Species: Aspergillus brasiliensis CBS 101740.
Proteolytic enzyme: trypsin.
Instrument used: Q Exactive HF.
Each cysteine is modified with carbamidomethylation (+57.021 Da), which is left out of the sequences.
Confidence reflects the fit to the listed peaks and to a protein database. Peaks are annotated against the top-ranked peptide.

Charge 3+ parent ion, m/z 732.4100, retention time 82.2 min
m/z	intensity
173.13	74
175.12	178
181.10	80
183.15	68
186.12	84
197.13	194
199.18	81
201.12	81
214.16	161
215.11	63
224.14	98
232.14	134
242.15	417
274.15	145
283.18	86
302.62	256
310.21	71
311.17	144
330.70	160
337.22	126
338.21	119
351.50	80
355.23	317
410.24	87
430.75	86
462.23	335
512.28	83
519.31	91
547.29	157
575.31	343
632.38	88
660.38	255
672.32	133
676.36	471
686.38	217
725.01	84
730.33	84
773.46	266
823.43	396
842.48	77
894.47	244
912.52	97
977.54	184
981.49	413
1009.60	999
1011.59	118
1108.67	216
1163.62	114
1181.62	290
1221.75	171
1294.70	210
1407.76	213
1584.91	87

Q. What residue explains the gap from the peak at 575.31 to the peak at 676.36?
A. Between the peaks lies a gap of 101.05, matching threonine (T), for which the residue mass is 101.05.

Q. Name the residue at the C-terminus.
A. R (arginine).

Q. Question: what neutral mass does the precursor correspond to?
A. By the relation M = (m/z − 1.00728) × 3, M is 2194.208 Da.

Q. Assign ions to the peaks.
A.
- internal IS-CO, 173.13
- y1, 175.12
- y3(2+), 181.10
- internal IS, 201.12
- a3, 214.16
- b3-H2O, 224.14
- y2, 232.14
- b3, 242.15
- internal PGGV, 311.17
- internal PGGVV, 410.24
- y4, 462.23
- y5, 575.31
- y6, 676.36
- y7, 823.43
- y8, 894.47
- y19(2+), 977.54
- y9, 981.49
- y11-H2O, 1163.62
- y11, 1181.62
- y12, 1294.70

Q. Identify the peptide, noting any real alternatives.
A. {"AGLPGGVVHLISLSAFTITEGR": 0.99}

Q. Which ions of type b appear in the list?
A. b3.

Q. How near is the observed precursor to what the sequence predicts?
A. The m/z should be 732.4109 in theory, so the error is -1.3 ppm.

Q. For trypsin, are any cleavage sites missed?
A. Missed sites: 0.

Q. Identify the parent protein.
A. AB hydrolase-1 domain-containing protein (ASPBRDRAFT_45142, A0A1L9UDX2), residues 102 to 123.